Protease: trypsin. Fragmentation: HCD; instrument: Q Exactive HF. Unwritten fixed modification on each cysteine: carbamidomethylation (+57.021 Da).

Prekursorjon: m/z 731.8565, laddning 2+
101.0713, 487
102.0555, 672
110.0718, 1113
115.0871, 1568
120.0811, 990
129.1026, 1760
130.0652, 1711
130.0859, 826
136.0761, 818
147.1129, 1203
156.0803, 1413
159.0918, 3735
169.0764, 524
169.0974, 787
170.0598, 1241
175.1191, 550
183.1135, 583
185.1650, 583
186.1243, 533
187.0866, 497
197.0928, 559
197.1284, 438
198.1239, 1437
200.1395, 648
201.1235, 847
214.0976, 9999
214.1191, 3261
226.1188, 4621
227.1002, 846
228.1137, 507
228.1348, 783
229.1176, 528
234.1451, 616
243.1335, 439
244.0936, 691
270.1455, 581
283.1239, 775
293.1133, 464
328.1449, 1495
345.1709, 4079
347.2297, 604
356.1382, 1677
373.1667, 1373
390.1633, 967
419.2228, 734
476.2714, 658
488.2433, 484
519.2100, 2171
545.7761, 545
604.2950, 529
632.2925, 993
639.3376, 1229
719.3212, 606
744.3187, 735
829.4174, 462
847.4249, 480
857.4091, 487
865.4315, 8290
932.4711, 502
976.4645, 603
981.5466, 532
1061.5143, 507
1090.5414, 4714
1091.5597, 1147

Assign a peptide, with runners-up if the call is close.
WWPQPEYELSK - 99%

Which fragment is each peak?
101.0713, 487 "immonium Q"
102.0555, 672 "immonium E"
110.0718, 1113 "?"
115.0871, 1568 "?"
120.0811, 990 "?"
129.1026, 1760 "y(1)-18"
130.0652, 1711 "?"
130.0859, 826 "y(1)-17"
136.0761, 818 "immonium Y"
147.1129, 1203 "y(1)"
156.0803, 1413 "?"
159.0918, 3735 "immonium W"
169.0764, 524 "?"
169.0974, 787 "?"
170.0598, 1241 "?"
175.1191, 550 "?"
183.1135, 583 "?"
185.1650, 583 "?"
186.1243, 533 "?"
187.0866, 497 "?"
197.0928, 559 "?"
197.1284, 438 "?"
198.1239, 1437 "?"
200.1395, 648 "?"
201.1235, 847 "?"
214.0976, 9999 "?"
214.1191, 3261 "?"
226.1188, 4621 "?"
227.1002, 846 "?"
228.1137, 507 "?"
228.1348, 783 "?"
229.1176, 528 "?"
234.1451, 616 "y(2)"
243.1335, 439 "?"
244.0936, 691 "?"
270.1455, 581 "?"
283.1239, 775 "?"
293.1133, 464 "?"
328.1449, 1495 "?"
345.1709, 4079 "a(2)"
347.2297, 604 "y(3)"
356.1382, 1677 "?"
373.1667, 1373 "b(2)"
390.1633, 967 "internal PEY"
419.2228, 734 "?"
476.2714, 658 "y(4)"
488.2433, 484 "y(8)-18(2+)"
519.2100, 2171 "internal PEYE"
545.7761, 545 "y(9)(2+)"
604.2950, 529 "?"
632.2925, 993 "internal PEYEL"
639.3376, 1229 "y(5)"
719.3212, 606 "internal PEYELS"
744.3187, 735 "internal PQPEYE"
829.4174, 462 "?"
847.4249, 480 "y(7)-18"
857.4091, 487 "?"
865.4315, 8290 "y(7)"
932.4711, 502 "?"
976.4645, 603 "y(8)-17"
981.5466, 532 "?"
1061.5143, 507 "?"
1090.5414, 4714 "y(9)"
1091.5597, 1147 "?"

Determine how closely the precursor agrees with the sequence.
The mass error is +3.8 ppm, as the calculated m/z is 731.8537.

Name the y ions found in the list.
y1, y2, y3, y4, y5, y7 and y9.

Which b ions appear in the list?
b2.

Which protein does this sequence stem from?
Large ribosomal subunit protein uL14m (CELE_F45E12.5, Q20430, Caenorhabditis elegans), residues 33 to 43.